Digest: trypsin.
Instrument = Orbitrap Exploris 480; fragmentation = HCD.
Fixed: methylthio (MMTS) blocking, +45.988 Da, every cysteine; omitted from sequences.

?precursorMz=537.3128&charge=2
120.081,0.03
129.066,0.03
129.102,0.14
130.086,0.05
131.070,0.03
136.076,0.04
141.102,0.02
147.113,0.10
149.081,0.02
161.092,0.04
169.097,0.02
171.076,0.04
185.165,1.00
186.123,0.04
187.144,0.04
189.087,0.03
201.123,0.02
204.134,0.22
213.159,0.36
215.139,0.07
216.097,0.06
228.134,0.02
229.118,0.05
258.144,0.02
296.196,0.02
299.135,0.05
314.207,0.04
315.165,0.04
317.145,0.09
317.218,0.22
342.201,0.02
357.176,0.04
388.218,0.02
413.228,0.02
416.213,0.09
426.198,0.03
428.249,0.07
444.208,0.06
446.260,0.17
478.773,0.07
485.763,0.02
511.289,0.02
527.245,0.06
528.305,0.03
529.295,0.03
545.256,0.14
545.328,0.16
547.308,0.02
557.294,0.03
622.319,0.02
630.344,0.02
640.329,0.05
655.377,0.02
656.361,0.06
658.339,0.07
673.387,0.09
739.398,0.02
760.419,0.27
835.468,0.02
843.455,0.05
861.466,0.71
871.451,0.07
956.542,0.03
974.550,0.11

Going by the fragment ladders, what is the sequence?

The precursor appears at m/z 537.3128 with charge 2+; its neutral mass is 1072.611 Da.

y series | from C-terminus | start H2O + H+ (19.018):
y1 147.113: +128.095 = K
y2 204.134: +57.021 = G
y3 317.218: +113.084 = L/I
y4 446.260: +129.042 = E
y5 545.328: +99.068 = V
y6 673.387: +128.059 = Q
y7 760.419: +87.032 = S
y8 861.466: +101.047 = T
y9 974.550: +113.084 = L/I
Final y -> MH+: 99.07 = V

b ions read from the N-terminal end; the starting point is a proton (1.007):
b2 213.159: +212.152 = possibly L/I + V
b3 314.207: +101.048 = T
b5 529.295: +215.088 = possibly N + T, or Q + S

The matched peptide is VLTSQVEIGK, calculated mass 1072.613 Da. The masses do not tell L from I, so that choice is not read from the ladders.

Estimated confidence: secure
Fragment matches:
  129.102 y1-H2O
  130.086 y1-NH3
  147.113 y1
  161.092 internal TS-CO
  171.076 internal TS-H2O
  185.165 a2
  186.123 y2-H2O
  187.144 internal LT-CO
  189.087 internal TS
  201.123 internal VE-CO
  204.134 y2
  213.159 b2
  215.139 internal LT
  216.097 internal SQ
  228.134 internal QV
  229.118 internal VE
  296.196 b3-H2O
  299.135 internal TSQ-H2O
  314.207 b3
  315.165 internal SQV
  317.145 internal TSQ
  317.218 y3
  342.201 internal VEI
  357.176 internal QVE
  416.213 internal TSQV
  428.249 y4-H2O
  444.208 internal SQVE
  446.260 y4
  478.773 y9-H2O++
  511.289 b5-H2O
  528.305 precursor-H2O++
  529.295 b5
  545.328 y5
  655.377 y6-H2O
  656.361 y6-NH3
  673.387 y6
  739.398 b7-H2O
  760.419 y7
  843.455 y8-H2O
  861.466 y8
  956.542 y9-H2O
  974.550 y9